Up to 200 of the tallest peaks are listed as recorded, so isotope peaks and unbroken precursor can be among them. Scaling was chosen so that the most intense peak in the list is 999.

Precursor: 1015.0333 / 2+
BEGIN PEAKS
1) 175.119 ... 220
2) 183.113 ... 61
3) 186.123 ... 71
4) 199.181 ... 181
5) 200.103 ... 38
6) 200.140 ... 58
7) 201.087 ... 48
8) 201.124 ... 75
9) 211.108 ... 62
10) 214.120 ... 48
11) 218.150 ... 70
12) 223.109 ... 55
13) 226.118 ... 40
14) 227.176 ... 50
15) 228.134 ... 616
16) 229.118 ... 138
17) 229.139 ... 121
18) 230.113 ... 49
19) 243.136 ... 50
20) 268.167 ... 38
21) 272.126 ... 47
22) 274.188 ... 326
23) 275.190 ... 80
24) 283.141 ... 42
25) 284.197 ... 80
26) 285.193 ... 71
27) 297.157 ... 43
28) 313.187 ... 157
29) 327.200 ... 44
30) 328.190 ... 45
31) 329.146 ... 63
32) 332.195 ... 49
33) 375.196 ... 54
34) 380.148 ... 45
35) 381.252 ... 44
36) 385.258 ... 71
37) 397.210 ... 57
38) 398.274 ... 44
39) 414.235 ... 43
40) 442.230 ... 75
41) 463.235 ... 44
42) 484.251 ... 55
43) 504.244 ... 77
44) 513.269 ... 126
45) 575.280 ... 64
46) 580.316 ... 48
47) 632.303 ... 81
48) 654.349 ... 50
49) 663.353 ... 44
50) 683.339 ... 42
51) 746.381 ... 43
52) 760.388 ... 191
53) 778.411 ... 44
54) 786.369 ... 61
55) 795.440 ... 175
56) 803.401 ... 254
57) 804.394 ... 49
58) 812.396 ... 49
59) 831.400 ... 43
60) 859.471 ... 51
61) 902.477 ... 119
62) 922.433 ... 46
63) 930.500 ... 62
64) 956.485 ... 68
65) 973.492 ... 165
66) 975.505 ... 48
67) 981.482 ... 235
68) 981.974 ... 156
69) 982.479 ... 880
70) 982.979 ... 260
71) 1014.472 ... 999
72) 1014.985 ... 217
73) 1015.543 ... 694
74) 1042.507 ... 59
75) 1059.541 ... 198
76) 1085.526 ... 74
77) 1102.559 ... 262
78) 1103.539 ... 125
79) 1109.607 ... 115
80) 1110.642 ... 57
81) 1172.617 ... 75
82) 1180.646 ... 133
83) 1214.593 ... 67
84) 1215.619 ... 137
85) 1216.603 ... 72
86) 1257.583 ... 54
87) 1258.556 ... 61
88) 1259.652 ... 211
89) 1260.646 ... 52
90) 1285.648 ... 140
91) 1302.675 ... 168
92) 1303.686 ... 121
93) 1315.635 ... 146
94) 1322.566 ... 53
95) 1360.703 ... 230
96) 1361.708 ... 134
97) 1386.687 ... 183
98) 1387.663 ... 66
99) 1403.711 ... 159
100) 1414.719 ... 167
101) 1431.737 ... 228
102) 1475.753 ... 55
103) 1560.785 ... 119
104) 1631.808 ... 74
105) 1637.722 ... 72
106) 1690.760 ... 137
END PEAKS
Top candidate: unknown

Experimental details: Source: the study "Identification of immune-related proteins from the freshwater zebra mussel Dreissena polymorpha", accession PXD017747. Organism: Dreissena polymorpha. The peptides result from digestion with trypsin. The instrument was Q Exactive HF.